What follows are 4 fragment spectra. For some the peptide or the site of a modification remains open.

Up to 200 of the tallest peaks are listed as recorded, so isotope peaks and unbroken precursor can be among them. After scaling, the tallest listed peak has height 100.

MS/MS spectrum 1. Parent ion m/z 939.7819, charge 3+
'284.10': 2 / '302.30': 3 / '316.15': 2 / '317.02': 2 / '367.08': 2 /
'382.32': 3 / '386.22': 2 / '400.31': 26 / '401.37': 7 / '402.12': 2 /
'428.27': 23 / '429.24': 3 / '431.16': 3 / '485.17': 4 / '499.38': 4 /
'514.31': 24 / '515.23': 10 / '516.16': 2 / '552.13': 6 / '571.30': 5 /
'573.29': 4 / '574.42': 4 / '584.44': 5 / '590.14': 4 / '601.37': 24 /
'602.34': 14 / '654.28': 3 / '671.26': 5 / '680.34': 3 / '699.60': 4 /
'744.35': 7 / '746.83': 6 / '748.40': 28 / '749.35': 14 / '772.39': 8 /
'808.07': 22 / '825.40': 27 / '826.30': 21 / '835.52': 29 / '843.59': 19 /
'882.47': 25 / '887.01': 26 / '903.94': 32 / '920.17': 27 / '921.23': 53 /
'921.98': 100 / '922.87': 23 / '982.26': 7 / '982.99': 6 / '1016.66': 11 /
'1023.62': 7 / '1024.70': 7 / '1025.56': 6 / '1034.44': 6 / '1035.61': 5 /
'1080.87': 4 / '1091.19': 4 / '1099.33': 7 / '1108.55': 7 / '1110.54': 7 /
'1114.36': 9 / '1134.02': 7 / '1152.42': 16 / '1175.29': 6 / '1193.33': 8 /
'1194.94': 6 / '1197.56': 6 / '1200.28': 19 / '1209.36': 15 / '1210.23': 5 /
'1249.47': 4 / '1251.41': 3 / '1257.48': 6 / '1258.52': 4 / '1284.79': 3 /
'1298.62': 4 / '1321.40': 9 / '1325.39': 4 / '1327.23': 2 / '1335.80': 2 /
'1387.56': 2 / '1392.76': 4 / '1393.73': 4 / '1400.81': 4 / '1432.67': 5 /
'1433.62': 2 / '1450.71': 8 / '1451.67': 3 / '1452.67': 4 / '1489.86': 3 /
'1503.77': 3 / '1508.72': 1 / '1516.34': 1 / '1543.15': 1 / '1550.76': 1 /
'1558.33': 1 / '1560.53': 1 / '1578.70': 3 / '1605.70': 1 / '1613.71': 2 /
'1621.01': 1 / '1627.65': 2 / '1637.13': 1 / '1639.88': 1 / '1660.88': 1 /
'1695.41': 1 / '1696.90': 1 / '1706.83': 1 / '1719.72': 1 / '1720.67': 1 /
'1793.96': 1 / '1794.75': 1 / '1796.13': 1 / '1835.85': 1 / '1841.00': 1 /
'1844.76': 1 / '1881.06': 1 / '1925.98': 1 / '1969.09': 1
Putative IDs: {"TSLEGTTVQVKEETDSSSTSFSNPQR picked at isotope +2": 0.99}
Mods: none | Backbone bonds with an ion: 14 of 25
Fragment matches:
m/z 302.30: b3
m/z 382.32: y3-H2O
m/z 400.31: y3
m/z 401.37: y3 M+1
m/z 431.16: b4
m/z 514.31: y4
m/z 515.23: y4 M+1
m/z 571.30: b6-H2O
m/z 601.37: y5
m/z 748.40: y6
m/z 749.35: y6 M+1
m/z 835.52: y7
m/z 1016.66: b10
m/z 1023.62: y9
m/z 1110.54: y10
m/z 1114.36: y20 2+
m/z 1193.33: y22 2+
m/z 1197.56: y11
m/z 1321.40: b25 2+
m/z 1503.77: b14

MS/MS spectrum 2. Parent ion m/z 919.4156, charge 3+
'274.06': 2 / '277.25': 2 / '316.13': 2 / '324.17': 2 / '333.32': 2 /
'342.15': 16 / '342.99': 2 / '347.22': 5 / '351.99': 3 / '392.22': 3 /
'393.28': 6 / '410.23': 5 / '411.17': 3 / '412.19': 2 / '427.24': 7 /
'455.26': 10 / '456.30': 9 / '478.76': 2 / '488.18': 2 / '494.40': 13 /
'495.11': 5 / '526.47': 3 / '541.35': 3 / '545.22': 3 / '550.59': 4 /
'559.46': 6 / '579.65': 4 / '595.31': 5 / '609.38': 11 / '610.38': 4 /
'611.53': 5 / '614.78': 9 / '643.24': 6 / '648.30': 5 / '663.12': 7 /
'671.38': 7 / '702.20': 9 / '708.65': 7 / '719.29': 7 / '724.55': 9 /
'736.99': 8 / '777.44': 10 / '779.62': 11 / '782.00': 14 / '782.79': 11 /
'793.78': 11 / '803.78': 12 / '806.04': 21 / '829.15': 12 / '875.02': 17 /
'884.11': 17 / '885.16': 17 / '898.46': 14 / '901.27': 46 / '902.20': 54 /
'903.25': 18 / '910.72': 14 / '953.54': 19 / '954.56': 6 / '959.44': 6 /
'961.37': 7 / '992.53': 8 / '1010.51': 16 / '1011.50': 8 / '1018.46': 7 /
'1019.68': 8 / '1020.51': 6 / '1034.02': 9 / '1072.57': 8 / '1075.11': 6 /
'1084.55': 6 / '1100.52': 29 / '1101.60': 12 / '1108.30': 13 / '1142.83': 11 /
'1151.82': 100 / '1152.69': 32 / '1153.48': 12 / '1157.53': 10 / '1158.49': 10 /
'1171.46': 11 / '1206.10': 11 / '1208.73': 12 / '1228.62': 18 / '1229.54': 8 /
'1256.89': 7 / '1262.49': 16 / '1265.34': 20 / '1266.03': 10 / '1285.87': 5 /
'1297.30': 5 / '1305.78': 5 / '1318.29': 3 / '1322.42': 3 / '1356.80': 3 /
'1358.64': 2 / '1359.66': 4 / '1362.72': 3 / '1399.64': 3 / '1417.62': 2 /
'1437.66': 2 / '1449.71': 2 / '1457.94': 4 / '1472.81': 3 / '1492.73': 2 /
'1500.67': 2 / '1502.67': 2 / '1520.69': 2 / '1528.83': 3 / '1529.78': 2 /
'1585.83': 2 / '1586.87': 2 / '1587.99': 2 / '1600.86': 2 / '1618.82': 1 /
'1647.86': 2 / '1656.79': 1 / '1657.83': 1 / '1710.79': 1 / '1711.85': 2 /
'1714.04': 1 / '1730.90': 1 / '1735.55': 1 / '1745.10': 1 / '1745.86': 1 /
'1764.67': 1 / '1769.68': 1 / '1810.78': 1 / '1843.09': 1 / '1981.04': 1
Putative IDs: {"INNISAEDRAD(+57.02)TDLAM(+15.99)NDDDFLSK": 0.30, "INNISAE(+57.02)DRADTDLAM(+15.99)NDDDFLSK": 0.25, "INNISAED(+57.02)RADTDLAM(+15.99)NDDDFLSK": 0.15, "anything else": 0.30}
Fragment matches (first sequence):
m/z 342.15: b3
m/z 347.22: y3
m/z 455.26: b4
m/z 494.40: y4
m/z 595.31: b6-H2O
m/z 609.38: y5
m/z 610.38: y5 M+1
m/z 724.55: y6
m/z 736.99: b13 2+
m/z 793.78: b14 2+
m/z 806.04: y21 3+
m/z 829.15: b15 2+
m/z 902.20: b16 2+
m/z 953.54: y8
m/z 954.56: y8 M+1
m/z 959.44: b17 2+
m/z 1072.57: y18 2+
m/z 1084.55: b10
m/z 1100.52: y9
m/z 1101.60: y9 M+1
m/z 1108.30: y19 2+
m/z 1151.82: y20 2+
m/z 1171.46: y10
m/z 1228.62: a11
m/z 1262.49: b22 2+
m/z 1265.34: y22 2+
m/z 1305.78: b23 2+
m/z 1322.42: y23 2+
m/z 1399.64: y12
m/z 1472.81: b13
m/z 1500.67: y13
m/z 1585.83: b14
m/z 1586.87: b14 M+1
m/z 1656.79: b15
m/z 1657.83: b15 M+1

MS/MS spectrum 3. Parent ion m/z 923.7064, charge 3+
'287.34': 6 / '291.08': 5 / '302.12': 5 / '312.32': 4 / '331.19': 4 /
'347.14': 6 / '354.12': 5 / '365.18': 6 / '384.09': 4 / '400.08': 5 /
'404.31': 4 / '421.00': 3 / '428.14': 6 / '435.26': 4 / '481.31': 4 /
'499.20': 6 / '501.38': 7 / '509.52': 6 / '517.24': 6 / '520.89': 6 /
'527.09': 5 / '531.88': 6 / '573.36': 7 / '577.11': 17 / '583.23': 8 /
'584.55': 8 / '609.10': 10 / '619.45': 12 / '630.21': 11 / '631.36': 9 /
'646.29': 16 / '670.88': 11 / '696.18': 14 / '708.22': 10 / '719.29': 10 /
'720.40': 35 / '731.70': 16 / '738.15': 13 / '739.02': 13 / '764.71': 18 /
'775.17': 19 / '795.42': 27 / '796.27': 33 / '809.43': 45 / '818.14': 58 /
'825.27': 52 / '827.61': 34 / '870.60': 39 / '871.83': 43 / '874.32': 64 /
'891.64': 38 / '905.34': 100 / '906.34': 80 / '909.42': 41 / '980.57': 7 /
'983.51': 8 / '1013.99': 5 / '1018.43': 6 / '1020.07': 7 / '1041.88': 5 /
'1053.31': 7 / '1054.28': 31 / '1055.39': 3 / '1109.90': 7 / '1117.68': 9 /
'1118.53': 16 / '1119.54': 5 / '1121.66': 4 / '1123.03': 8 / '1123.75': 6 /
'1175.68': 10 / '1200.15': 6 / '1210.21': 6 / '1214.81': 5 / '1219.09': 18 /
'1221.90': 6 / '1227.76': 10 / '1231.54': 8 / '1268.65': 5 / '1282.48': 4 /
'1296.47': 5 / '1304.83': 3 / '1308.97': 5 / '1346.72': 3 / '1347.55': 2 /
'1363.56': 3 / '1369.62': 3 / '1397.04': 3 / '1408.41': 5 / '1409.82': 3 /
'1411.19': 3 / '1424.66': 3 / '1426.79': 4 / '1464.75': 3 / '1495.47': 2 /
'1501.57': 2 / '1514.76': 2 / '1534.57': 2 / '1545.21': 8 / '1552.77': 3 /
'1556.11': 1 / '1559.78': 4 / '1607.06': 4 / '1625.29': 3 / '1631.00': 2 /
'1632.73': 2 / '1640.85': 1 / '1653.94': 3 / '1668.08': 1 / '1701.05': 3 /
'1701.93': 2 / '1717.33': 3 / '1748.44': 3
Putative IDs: {"SSSASNEFVPNTSDN(+0.98)NN(+0.98)NSNNHNM(+15.99)R": 0.25, "SSSASNEFVPNTSDN(+0.98)NNN(+0.98)SNNHNM(+15.99)R": 0.15, "SSSASNEFVPNTSDN(+0.98)NNNSN(+0.98)NHNM(+15.99)R": 0.15, "SSSASNEFVPNTSDN(+0.98)N(+0.98)NNSNNHNM(+15.99)R": 0.10, "anything else": 0.35}
Fragment matches (first sequence):
m/z 573.36: y4
m/z 731.70: y12 2+
m/z 775.17: y13 2+
m/z 818.14: b16-H2O 2+
m/z 825.27: y14 2+
m/z 909.42: b9
m/z 980.57: y17 2+
m/z 1041.88: b20 2+
m/z 1054.28: y18 2+
m/z 1117.68: y9
m/z 1118.53: y19 2+
m/z 1175.68: y20 2+
m/z 1219.09: y21 2+
m/z 1231.54: y10

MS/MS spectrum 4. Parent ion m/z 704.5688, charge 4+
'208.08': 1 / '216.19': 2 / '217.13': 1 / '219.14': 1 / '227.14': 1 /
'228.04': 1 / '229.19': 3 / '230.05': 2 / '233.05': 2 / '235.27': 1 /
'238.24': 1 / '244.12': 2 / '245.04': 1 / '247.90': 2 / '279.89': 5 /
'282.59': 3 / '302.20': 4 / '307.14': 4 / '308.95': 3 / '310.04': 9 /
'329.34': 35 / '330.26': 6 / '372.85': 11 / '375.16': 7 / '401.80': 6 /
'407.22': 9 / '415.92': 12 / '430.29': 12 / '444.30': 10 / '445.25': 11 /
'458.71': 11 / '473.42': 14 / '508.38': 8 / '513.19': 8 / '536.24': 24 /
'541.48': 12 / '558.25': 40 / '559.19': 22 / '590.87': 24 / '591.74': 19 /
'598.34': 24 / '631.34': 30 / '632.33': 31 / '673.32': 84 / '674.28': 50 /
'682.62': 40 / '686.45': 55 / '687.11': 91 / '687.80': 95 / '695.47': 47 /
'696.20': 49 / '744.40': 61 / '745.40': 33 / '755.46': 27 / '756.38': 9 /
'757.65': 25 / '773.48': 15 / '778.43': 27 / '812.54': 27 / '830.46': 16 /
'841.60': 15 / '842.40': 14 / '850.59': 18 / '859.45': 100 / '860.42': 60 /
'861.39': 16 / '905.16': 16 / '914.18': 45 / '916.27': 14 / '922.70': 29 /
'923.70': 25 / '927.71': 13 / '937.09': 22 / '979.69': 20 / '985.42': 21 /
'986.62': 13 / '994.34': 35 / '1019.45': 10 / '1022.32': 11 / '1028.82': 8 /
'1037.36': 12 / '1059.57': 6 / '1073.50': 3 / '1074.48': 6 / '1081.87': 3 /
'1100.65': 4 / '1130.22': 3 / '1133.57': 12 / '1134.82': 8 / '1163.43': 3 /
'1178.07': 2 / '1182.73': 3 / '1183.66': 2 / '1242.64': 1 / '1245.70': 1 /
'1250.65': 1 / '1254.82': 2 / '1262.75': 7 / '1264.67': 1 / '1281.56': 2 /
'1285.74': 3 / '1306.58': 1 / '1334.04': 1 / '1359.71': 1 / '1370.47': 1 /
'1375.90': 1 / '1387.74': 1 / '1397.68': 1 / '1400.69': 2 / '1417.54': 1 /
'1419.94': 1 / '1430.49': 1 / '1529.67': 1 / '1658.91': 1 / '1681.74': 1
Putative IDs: {"E(+57.02)DKSEAIDGNGEIKGENIDADNDGPR": 0.15, "EDKSEAIDGNGE(+57.02)IKGENIDADNDGPR": 0.15, "ED(+57.02)KSEAIDGNGEIKGENIDADNDGPR": 0.10, "EDKSEAID(+57.02)GNGEIKGENIDADNDGPR": 0.10, "anything else": 0.50}
Fragment matches (first sequence):
m/z 279.89: y5 2+
m/z 302.20: b2
m/z 329.34: y3
m/z 372.85: y7 2+
m/z 415.92: b7 2+
m/z 430.29: b3
m/z 444.30: y4
m/z 473.42: b8 2+
m/z 558.25: y5
m/z 673.32: y6
m/z 744.40: y7
m/z 745.40: y7 M+1
m/z 757.65: y14 2+
m/z 830.46: b7
m/z 841.60: y16-H2O 2+
m/z 850.59: y16 2+
m/z 859.45: y8
m/z 860.42: y8 M+1
m/z 922.70: b17 2+
m/z 1400.69: y13

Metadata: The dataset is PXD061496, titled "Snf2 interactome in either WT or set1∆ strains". The sample comes from Saccharomyces cerevisiae. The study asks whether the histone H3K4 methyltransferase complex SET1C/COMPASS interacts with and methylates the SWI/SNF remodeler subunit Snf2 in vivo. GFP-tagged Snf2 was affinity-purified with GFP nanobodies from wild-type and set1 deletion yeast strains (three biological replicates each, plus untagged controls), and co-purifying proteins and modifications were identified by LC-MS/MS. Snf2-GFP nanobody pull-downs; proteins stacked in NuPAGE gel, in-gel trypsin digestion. Protease used: trypsin. Run on Orbitrap Fusion. MS2 resolution: low (0.5 m/z tolerance).